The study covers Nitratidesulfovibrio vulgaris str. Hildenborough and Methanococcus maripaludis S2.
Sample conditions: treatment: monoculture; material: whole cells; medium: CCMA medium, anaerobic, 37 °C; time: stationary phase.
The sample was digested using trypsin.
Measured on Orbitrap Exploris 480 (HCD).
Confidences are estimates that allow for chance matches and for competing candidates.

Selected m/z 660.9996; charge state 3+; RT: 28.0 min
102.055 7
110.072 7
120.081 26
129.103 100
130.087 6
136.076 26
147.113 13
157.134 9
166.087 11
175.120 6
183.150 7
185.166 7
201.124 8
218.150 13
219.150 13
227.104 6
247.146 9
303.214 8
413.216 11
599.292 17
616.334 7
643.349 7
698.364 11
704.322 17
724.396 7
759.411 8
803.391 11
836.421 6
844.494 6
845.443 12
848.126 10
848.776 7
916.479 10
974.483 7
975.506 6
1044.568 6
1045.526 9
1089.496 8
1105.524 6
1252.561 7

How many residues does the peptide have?
Residues: 16.

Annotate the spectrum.
147.113 = y1 +K, 413.216 = y3 +HE, 599.292 = y4 +W, 698.364 = y5 +V, 845.443 = y6 +F, 974.483 = y7 +E, 1089.496 = y8 +D, 1252.561 = y9 +Y, 129.103 = y1-H2O, 130.087 = y1-NH3, 102.055 = immonium E, 110.072 = immonium H, 120.081 = immonium F, 136.076 = immonium Y

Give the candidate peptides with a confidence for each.
IKDGTLTYDEFVWHEK
Confidence: 0.99

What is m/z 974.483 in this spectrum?
The signal at m/z 974.483 corresponds to y7, namely the last 7 residues (EFVWHEK), charge 1+.

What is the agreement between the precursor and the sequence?
The calculated m/z comes out at 660.9949, for an error of +7.1 ppm.